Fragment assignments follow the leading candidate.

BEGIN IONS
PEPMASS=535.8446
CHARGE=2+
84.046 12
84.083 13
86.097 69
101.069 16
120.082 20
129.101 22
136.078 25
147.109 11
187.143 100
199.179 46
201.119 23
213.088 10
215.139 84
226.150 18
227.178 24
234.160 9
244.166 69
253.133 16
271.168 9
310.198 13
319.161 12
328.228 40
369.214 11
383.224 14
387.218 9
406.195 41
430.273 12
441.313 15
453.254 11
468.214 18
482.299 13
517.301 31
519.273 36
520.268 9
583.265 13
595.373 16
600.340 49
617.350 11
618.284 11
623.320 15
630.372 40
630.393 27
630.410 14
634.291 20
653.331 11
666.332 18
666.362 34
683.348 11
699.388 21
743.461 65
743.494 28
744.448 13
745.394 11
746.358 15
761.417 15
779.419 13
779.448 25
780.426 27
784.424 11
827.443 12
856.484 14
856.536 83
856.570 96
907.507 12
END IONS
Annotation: y(2) +PK (244.17); y(4) +SV (430.27); y(5) +S (517.30); y(6) +L (630.37); y(7) +L (743.46); y(8) +L (856.54); b(2) +TL (215.14); b(3) +L (328.23); b(4) +L (441.31); y(1)-18 (129.10); a(2) (187.14); imm. L/I (86.10)
Interpretation: TLLLLSSVPK (very strong, 99%)
Modified residues: none | Formula: C50H91N11O14 | Calculated mass: 1069.6747 Da | Matched intensity: 39% | Bonds covered: 6 of 9 | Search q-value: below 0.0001 | Source protein: Glucocorticoid receptor (NR3C1, P04150) | Measured neutral mass: 1069.675 Da

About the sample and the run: Species sampled: Homo sapiens. Enzyme used for proteolysis: trypsin. The instrument in this experiment was TripleTOF 5600.